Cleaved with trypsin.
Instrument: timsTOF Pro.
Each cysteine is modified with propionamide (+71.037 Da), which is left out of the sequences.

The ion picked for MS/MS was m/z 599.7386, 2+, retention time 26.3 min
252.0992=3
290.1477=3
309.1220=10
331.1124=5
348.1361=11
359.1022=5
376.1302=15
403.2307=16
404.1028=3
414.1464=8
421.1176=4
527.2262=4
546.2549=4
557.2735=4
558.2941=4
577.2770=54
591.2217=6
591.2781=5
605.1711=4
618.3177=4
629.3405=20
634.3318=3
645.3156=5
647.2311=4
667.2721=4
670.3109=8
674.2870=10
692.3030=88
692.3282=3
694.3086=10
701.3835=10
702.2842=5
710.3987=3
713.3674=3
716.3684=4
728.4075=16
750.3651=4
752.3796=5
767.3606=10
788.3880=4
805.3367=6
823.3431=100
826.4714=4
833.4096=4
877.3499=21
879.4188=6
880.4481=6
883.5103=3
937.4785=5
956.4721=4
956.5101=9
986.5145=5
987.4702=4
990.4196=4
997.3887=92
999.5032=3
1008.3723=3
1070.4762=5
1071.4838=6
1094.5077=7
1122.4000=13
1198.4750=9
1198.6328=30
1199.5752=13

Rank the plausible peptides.
SNCMDCLDR, confident

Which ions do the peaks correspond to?
290.1477 -> y2, 403.2307 -> y3, 577.2770 -> y4, 692.3030 -> y5, 823.3431 -> y6, 997.3887 -> y7, 376.1302 -> b3, 674.2870 -> y5-H2O, 805.3367 -> y6-H2O, 359.1022 -> b3-NH3, 605.1711 -> b5-NH3, 348.1361 -> a3, 591.2217 -> precursor-NH3++

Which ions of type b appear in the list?
b3.